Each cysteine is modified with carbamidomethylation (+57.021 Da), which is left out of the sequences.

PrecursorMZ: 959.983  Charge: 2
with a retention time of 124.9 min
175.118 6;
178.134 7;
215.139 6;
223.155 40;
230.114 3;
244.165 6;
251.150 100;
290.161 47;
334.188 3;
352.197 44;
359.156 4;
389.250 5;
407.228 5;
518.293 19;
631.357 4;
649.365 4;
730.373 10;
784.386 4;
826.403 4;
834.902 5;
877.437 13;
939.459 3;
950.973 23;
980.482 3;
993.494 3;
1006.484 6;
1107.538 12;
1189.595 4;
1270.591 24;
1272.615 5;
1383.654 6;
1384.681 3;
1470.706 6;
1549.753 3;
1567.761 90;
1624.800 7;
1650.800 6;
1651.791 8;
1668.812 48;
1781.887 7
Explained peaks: 175.118 [y1]; 215.139 [internal-LT]; 223.155 [a2]; 251.150 [b2]; 334.188 [b3-18]; 352.197 [b3]; 389.250 [y3]; 518.293 [y4]; 631.357 [b6-18]; 649.365 [b6]; 730.373 [y6]; 784.386 [y13^2]; 826.403 [y14-17^2]; 834.902 [y14^2]; 877.437 [y7]; 950.973 [prec-18^2]; 1006.484 [y8]; 1107.538 [y9]; 1189.595 [b10]; 1270.591 [y10]; 1470.706 [y12]; 1549.753 [y13-18]; 1567.761 [y13]; 1650.800 [y14-18]; 1651.791 [y14-17]; 1668.812 [y14]; 1781.887 [y15]
First choice: HLTPSIYTEFPDETLR
Confidence in the match: very strong, 99%
Chemical formula: C87H131N21O28 | Theoretical neutral mass: 1917.9472 Da | Intensity explained: 83% | From protein: Integrator complex subunit 3 (INTS3, Q68E01)

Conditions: The sample was taken from Homo sapiens. Which fragmentation method? HCD.